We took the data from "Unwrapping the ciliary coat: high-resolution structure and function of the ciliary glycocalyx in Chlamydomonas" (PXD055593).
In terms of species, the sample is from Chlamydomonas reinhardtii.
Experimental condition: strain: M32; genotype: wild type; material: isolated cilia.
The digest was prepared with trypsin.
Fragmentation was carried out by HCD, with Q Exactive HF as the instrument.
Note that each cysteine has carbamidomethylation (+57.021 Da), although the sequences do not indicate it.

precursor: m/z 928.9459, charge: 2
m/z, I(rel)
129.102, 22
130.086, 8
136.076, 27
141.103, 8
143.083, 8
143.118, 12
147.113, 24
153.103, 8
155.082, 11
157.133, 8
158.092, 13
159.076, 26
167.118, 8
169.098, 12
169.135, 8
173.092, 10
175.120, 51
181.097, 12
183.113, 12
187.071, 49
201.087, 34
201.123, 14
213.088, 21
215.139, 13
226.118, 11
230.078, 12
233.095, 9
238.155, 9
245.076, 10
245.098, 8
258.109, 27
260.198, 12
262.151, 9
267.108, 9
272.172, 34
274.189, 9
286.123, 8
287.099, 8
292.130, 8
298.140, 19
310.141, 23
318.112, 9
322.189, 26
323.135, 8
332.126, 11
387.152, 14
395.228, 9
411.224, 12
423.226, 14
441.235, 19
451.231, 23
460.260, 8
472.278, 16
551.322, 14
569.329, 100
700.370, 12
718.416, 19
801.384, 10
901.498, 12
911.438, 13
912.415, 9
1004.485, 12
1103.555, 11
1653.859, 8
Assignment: DAAEMATGPAELMPPDLK
Confidence: 90%
Mods: none; Elemental formula: C79H129N19O28S2; Theoretical neutral mass: 1855.8696 Da; Mass error: +4.1 ppm; Intensity explained: 40%; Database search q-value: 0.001; From protein: MIR domain-containing protein (CHLRE_16g665450v5, A0A2K3CTW4); Species: Chlamydomonas reinhardtii; Measured neutral mass: 1855.877 Da
Peaks accounted for: 129.102 is y1-H2O | 130.086 is y1-NH3 | 147.113 is y1 | 159.076 is a2 | 187.071 is b2 | 226.118 is internal-GPA | 258.109 is b3 | 260.198 is y2 | 298.140 is internal-PAE | 310.141 is internal-PPD | 332.126 is internal-AEM | 387.152 is b4 | 411.224 is internal-PAEL | 423.226 is internal-PPDL | 472.278 is y4 | 551.322 is y5-H2O | 569.329 is y5 | 700.370 is y6